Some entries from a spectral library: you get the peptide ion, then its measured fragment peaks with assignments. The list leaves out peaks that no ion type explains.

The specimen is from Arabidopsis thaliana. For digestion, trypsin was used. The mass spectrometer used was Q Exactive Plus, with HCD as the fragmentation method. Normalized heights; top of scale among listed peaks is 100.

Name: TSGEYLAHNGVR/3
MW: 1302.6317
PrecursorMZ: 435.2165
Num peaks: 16
102.06 21 E immonium
110.07 75 H immonium
136.08 100 Y immonium
161.09 61 a2
175.12 82 y1
189.09 29 b2
291.66 21 y5 2+
327.18 24 y6 2+
350.13 16 GEY internal
445.25 24 y4
465.25 25 y8 2+
558.28 33 y10 2+
582.31 41 y5
601.80 29 y11 2+
653.35 70 y6
766.43 26 y7
Reliability: confident

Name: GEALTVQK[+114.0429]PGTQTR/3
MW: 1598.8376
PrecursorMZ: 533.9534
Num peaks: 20
101.07 17 Q immonium
102.06 11 E immonium
159.08 36 a2
173.13 18 TV-CO internal
175.12 21 y1
187.07 44 b2
187.14 24 LT-CO internal
201.12 19 TV internal
215.14 35 LT internal
240.10 12 b3-H2O
258.11 32 b3
451.24 20 y7 2+
506.27 15 y8-H2O 2+
525.28 11 QK[+114.0429]PG internal
562.29 12 y5
564.81 10 y9 2+
615.34 12 y10 2+
659.35 100 y6
901.48 15 y7
1029.54 11 y8
Reliability: confident